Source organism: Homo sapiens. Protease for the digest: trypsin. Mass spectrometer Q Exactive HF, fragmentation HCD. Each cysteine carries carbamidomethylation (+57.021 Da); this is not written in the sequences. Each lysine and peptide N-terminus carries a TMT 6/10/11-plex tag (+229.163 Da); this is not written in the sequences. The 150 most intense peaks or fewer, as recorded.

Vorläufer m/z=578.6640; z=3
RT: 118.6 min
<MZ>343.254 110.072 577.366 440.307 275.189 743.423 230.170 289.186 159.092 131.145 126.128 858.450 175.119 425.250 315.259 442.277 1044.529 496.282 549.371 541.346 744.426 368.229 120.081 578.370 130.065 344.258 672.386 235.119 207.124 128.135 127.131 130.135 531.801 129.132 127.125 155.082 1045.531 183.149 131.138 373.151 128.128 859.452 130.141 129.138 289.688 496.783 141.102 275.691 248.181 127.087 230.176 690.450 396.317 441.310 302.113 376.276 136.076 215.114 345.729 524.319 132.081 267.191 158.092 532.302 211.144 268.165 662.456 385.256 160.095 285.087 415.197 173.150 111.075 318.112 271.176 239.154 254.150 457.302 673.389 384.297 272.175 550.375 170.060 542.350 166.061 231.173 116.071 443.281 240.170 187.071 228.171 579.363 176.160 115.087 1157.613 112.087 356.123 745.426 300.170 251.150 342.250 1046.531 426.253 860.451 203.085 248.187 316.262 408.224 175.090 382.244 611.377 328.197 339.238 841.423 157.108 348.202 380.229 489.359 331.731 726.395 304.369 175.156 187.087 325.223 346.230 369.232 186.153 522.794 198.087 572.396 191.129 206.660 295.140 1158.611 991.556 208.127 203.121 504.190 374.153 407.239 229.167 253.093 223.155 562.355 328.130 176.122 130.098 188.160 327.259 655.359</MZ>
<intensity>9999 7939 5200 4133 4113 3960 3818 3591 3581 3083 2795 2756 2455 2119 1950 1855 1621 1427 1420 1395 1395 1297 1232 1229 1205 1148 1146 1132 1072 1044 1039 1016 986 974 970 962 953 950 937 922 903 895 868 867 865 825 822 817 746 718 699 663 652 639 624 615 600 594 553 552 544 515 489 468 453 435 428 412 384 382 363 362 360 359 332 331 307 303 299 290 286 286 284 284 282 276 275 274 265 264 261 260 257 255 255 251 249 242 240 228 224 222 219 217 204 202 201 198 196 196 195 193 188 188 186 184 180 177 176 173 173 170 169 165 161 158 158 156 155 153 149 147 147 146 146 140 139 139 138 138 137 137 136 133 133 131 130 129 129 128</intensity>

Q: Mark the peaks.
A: y1 +R (175.119), y3 +PL (385.256), y4 +G (442.277), y5 +V (541.346), y5(2+) (271.176), y6 +M (672.386), y7 +A (743.423), y8 +D (858.450), y9 +W (1044.529), y10 +L (1157.613), b1 +L (343.254), b2 +P (440.307), b3(2+) +H (289.186), b4 +L (690.450), b4(2+) (345.729), b6 +WD (991.556), b6(2+) (496.282), b7(2+) +A (531.801), y1-H2O (157.108), y1-NH3 (158.092), y3-NH3 (368.229), y4-NH3 (425.250), y5-NH3 (524.319), y6-NH3 (655.359), y7-NH3 (726.395), y8-NH3 (841.423), b7-H2O(2+) (522.794), a1 (315.259), a3 (549.371), a4 (662.456), GP-CO internal (127.087), GP internal (155.082), AM-CO internal (175.090), PL-CO internal (183.149), DA internal (187.071), AM internal (203.085), PH-CO internal (207.124), PL internal (211.144), HL-CO internal (223.155), PH internal (235.119), HL internal (251.150), VGP internal (254.150), GPL internal (268.165), LW-CO internal (272.175), LW internal (300.170), WD internal (302.113), DAM internal (318.112), PHL internal (348.202), WDA internal (373.151), LWD internal (415.197), WDAM internal (504.190), imm(H) (110.072), imm(R-NH3) (112.087), imm(W) (159.092), tag ion (230.170), tag reporter (126.128), tag reporter (127.125), tag reporter (127.131), tag reporter (128.128), tag reporter (128.135), tag reporter (129.132), tag reporter (129.138), tag reporter (130.135), tag reporter (130.141), tag reporter (131.138), tag reporter (131.145), imm(H) isotope (111.075), imm(W) isotope (160.095), y1 isotope (176.122), PH-CO internal isotope (208.127), tag ion isotope (231.173), b3(2+) isotope (289.688), a1 isotope (316.262), b1 isotope (344.258), b4(2+) isotope (346.230), y3-NH3 isotope (369.232), WDA internal isotope (374.153), y4-NH3 isotope (426.253), b2 isotope (441.310), y4 isotope (443.281), b6(2+) isotope (496.783), b7(2+) isotope (532.302), y5 isotope (542.350), a3 isotope (550.375), y6 isotope (673.389), y7 isotope (744.426), y7 2nd isotope (745.426), y8 isotope (859.452), y8 2nd isotope (860.451), y9 isotope (1045.531), y9 2nd isotope (1046.531), y10 isotope (1158.611)

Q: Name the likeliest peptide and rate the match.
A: LPHLWDAMVGPLR [99%]